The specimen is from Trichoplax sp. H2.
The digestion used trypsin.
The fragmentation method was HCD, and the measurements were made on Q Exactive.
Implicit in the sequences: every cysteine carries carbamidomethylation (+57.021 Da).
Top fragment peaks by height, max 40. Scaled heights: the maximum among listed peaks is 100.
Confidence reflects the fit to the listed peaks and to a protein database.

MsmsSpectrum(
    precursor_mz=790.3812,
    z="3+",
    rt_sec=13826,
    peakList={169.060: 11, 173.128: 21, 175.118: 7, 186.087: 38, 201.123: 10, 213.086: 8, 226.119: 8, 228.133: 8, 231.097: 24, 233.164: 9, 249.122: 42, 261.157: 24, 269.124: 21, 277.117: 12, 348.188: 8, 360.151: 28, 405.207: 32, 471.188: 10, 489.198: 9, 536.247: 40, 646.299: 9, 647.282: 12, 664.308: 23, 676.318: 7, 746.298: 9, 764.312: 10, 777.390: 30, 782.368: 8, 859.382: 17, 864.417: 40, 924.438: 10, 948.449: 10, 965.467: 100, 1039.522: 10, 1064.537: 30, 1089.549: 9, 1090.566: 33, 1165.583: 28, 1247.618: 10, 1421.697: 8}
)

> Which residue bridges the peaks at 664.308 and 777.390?
The difference is 113.082, which corresponds to leucine or isoleucine (L/I), residue mass 113.084.

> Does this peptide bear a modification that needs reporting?
None.

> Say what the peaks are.
261.16 y2 +NK
348.19 y3 +S
405.21 y4 +G
536.25 y5 +M
664.31 y6 +Q
777.39 y7 +L
864.42 y8 +S
965.47 y9 +T
1064.54 y10 +V
1165.58 y11 +T
1421.70 y14 +AGQ
277.12 b2 +EF
764.31 b6
646.30 y6-H2O
647.28 y6-NH3
360.15 b3-H2O
489.20 b4-H2O
746.30 b6-H2O
859.38 b7-H2O
249.12 a2
173.13 internal TV-CO
186.09 internal GQ
201.12 internal TV
213.09 internal TE-H2O
231.10 internal TE

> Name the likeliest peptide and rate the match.
EFTEEQLAAGQTVTSLQMGSNK (confidence 99%)

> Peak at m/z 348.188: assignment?
The signal at m/z 348.188 is annotated y3: the last 3 residues (SNK), charge 1+.

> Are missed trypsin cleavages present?
No.

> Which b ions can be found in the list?
b2 and b6.

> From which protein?
Calponin-homology (CH) domain-containing protein (TRIADDRAFT_25453, B3RX68, Trichoplax adhaerens), residues 147 to 168.